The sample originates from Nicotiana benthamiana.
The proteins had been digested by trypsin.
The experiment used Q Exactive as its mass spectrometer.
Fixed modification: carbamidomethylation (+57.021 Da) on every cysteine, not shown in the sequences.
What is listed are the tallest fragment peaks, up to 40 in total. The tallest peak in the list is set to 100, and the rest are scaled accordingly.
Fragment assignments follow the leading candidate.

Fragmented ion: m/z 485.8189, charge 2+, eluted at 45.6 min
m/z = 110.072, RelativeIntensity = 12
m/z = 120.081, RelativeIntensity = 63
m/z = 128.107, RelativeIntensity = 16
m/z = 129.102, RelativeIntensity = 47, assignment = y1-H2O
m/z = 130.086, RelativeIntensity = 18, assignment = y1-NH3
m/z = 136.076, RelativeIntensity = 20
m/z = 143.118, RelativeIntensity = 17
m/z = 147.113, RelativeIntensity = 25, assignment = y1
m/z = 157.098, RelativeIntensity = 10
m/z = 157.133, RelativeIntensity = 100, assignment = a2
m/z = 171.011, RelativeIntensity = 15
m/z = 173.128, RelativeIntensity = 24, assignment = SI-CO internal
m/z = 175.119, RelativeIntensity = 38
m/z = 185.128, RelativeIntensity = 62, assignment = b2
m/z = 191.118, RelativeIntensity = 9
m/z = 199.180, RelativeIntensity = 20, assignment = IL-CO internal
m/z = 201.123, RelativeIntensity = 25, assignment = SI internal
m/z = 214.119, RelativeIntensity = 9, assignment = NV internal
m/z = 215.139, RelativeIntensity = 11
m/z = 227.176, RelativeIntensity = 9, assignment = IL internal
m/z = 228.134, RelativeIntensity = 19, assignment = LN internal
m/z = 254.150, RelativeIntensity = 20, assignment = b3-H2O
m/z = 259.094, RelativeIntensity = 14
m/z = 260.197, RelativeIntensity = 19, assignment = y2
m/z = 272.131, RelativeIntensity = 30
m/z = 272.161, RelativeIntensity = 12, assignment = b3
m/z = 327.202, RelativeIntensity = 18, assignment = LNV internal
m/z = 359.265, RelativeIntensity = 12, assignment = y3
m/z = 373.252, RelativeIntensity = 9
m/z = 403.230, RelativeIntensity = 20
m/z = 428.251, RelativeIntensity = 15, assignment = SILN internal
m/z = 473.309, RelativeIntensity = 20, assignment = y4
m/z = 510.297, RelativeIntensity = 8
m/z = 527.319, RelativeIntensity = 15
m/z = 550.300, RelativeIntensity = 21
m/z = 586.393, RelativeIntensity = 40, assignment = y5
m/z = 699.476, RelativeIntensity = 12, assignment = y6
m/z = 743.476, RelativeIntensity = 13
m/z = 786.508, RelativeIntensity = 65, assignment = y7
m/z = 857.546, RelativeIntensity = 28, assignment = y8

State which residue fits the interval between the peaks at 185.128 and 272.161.
Spacing 87.033 -> serine (S), residue mass 87.032.

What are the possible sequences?
* LASILNVLK: 0.99

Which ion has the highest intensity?
Peak at m/z 157.133, assigned a2: the first 2 residues (LA), charge 1+, minus CO.

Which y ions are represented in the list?
y1, y2, y3, y4, y5, y6, y7 and y8.

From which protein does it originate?
Phospholipase A-2-activating protein (LOC104248189, A0A1U7YF20, Nicotiana sylvestris), residues 532 to 540 (other genes whose proteins hold it: 2).

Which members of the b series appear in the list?
b2 and b3.